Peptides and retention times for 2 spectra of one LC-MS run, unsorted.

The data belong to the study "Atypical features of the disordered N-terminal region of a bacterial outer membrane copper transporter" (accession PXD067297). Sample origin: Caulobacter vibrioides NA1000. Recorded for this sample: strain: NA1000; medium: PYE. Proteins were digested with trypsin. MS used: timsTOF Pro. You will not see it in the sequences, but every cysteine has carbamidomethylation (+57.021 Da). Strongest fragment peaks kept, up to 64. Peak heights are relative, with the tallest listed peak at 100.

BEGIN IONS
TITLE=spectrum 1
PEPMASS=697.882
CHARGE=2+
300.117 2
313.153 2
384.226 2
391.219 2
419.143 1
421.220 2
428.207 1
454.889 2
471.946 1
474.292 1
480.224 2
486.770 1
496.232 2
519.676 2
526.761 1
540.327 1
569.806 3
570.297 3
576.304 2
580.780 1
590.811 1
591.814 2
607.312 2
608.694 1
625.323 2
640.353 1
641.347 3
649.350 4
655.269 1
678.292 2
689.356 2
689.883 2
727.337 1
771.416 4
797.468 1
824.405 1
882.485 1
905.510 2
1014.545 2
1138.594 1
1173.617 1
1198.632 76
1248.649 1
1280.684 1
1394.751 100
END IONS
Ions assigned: 300.117 internal-PSD | 474.292 y(4)+ | 496.232 b(5)+ | 590.811 y(11)-H2O++ | 607.312 b(6)-NH3+ | 640.353 y(12)-H2O++ | 649.350 y(12)++ | 689.356 parent-NH3++ | 771.416 y(7)+ | 882.485 y(8)-NH3+ | 1014.545 y(9)+ | 1198.632 y(11)+ | 1248.649 b(12)+ | 1280.684 y(12)-NH3+ | 1394.751 parent+
Candidate peptides:
#1 PVPSDKPAEVVEK (0.99)
Eluted at 15.6 min

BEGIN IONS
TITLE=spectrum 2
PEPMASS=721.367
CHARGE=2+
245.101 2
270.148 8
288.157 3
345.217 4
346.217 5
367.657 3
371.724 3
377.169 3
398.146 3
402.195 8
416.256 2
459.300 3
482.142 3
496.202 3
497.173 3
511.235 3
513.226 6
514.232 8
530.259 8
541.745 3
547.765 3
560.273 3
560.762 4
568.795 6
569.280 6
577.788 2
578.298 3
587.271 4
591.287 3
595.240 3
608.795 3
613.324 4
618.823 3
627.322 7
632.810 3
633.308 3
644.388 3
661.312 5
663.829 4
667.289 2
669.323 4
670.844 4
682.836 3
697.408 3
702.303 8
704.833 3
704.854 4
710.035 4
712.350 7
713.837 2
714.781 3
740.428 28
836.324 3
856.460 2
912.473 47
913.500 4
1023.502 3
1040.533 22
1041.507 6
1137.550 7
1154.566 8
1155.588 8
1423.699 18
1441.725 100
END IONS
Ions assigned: 270.148 b(3)-H2O+ | 288.157 b(3)+ | 345.217 y(3)+ | 402.195 b(4)+ | 513.226 b(5)-NH3+ | 530.259 b(5)+ | 568.795 y(11)-H2O++ | 569.280 y(11)-NH3++ | 577.788 y(11)++ | 587.271 b(6)+ | 618.823 y(12)-NH3++ | 627.322 y(12)++ | 670.844 y(13)++ | 702.303 b(7)+ | 712.350 parent-H2O++ | 740.428 y(7)+ | 912.473 y(9)+ | 1023.502 y(10)-NH3+ | 1040.533 y(10)+ | 1137.550 y(11)-NH3+ | 1154.566 y(11)+ | 1441.725 parent+
Candidate peptides:
#1 TSVNQGDPLANTPK (0.99)
Eluted at 20.9 min